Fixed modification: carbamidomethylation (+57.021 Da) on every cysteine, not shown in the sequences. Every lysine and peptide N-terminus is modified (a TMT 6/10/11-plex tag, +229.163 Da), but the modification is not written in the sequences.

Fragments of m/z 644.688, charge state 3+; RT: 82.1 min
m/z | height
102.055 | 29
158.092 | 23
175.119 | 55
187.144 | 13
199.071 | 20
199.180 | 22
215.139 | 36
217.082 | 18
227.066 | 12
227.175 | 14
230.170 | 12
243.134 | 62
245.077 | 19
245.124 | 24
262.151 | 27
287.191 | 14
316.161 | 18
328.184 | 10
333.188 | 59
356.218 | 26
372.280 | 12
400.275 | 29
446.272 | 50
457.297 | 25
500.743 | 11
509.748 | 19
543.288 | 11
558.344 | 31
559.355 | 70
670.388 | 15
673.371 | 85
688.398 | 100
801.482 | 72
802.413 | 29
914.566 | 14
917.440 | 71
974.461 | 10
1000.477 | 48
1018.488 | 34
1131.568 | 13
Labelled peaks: 175.119 = y1 +R; 262.151 = y2 +S; 333.188 = y3 +A; 446.272 = y4 +L; 559.355 = y5 +I; 688.398 = y6 +E; 801.482 = y7 +I; 914.566 = y8 +L; 287.191 = b1 +G; 400.275 = b2 +L; 457.297 = b3 +G; 558.344 = b4 +T; 673.371 = b5 +D; 802.413 = b6 +E; 917.440 = b7 +D; 1018.488 = b8 +T; 1131.568 = b9 +L; 158.092 = y1-NH3; 245.124 = y2-NH3; 316.161 = y3-NH3; 670.388 = y6-H2O; 1000.477 = b8-H2O; 372.280 = a2; 187.144 = internal TL-CO; 199.071 = internal TD-H2O; 199.180 = internal LI-CO; 215.139 = internal TL; 217.082 = internal TD; 227.066 = internal DE-H2O; 227.175 = internal LI; 243.134 = internal IE; 245.077 = internal DE; 356.218 = internal LIE; 102.055 = Imm-E; 230.170 = cleaved tag
Peptide matches: {"GLGTDEDTLIEILASR": "99%"}
Chemical formula: C80[13C]4H143N20[15N]O30 | Theoretical neutral mass: 1931.0414 Da | Cleavages seen: 15 of 15 | Protein: Annexin A1 (ANXA1, P04083) | Order not shown by the fragments: none

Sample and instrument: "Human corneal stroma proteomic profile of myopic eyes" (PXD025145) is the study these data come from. This one is from Homo sapiens. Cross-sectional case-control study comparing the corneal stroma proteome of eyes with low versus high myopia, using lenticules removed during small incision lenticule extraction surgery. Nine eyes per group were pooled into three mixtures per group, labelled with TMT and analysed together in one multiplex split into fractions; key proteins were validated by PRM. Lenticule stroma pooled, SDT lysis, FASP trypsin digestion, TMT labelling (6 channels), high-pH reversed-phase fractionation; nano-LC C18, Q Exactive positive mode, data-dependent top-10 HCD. Sample details: run type: fraction series; material: corneal stroma tissue (surgical lenticule); clinical group: myopia; tmt channels: low myopia (3 pools) and high myopia (3 pools); fraction: fraction 5. The enzyme used for digestion was trypsin. Instrument = Q Exactive; fragmentation = HCD.